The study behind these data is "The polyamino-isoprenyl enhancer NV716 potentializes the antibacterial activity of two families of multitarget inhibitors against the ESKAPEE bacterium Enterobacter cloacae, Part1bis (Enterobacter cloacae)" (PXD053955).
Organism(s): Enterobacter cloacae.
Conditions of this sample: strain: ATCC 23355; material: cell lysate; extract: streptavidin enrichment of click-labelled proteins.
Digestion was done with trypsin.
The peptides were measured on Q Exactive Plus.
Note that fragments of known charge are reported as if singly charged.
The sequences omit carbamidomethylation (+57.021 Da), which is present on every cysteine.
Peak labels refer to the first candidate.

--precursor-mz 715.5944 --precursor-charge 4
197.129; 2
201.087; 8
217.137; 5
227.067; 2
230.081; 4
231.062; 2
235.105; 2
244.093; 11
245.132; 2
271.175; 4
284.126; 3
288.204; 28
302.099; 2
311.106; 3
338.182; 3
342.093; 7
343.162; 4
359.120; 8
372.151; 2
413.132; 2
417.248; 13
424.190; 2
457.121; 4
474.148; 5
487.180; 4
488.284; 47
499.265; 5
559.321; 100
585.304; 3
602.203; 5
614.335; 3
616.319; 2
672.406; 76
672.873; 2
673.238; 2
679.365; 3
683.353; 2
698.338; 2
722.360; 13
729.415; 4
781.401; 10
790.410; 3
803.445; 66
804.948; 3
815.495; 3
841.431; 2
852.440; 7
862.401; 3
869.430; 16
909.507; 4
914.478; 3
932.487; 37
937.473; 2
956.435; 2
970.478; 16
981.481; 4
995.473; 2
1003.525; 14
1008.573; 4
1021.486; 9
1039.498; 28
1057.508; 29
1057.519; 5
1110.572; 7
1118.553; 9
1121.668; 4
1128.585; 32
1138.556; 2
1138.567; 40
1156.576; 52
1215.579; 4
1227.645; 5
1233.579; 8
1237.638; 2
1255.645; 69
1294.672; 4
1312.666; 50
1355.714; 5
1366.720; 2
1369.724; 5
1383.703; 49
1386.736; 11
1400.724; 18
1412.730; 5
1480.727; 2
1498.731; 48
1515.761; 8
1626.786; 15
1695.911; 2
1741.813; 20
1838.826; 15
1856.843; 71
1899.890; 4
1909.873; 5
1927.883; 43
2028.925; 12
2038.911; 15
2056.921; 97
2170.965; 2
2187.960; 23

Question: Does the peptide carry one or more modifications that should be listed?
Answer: No, nothing to report.

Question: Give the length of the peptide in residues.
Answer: A total of 26 residues.

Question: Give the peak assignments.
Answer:
y2 288.20
y3 417.25
y4 488.28
y5 559.32
y6 672.41
y7 803.45
y8 932.49
y9 1003.53
y10 1118.55
y11 1233.58
b5 585.30
b6 722.36
b7 869.43
b8 970.48
b9 1057.51
b10 1156.58
b11 1255.65
b12 1312.67
b13 1383.70
b14 1498.73
b15 1626.79
b16 1741.81
b17 1856.84
b18 1927.88
b19 2056.92
b20 2187.96
y2-NH3 271.18
y8-H2O 914.48
y11-H2O 1215.58
b9-H2O 1039.50
b10-H2O 1138.57
b11-H2O 1237.64
b13-H2O^2 683.35
b14-H2O 1480.73
b16-H2O^2 862.40
b17-H2O 1838.83
b18-H2O 1909.87
b19-H2O 2038.91
a7 841.43
a10 1128.59
a11 1227.65
a13 1355.71
a18 1899.89
a19 2028.93
internal AE 201.09
internal ML-CO 217.14
internal DD 231.06
internal DQ 244.09
internal ML 245.13
internal DDA 302.10
internal VGAD 343.16
internal DQD 359.12
internal GADQ 372.15
internal DQDD 474.15

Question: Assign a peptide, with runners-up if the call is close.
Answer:
* ALDREHFTSVVGADQDDAEMLAAELR (high)

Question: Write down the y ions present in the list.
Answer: y2, y3, y4, y5, y6, y7, y8, y9, y10 and y11.